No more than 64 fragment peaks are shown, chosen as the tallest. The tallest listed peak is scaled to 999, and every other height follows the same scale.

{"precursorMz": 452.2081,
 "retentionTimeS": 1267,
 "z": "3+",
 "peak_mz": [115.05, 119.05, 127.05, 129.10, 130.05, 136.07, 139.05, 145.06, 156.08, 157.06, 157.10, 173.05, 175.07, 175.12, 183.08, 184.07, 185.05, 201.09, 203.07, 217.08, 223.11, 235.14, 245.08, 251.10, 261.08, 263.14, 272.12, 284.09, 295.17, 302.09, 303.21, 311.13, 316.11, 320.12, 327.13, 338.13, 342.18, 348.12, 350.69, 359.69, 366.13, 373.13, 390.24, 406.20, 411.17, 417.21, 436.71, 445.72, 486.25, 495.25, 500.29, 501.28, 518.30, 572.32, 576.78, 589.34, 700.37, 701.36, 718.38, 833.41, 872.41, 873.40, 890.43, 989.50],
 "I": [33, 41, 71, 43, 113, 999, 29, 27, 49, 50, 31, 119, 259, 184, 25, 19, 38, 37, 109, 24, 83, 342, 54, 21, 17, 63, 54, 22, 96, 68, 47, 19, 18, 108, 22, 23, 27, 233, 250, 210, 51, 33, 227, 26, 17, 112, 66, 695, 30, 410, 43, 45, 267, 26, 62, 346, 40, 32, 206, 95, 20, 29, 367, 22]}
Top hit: no peptide assigned
Neutral mass: 1353.602 Da

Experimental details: Species: Homo sapiens. The peptide ions were fragmented by HCD.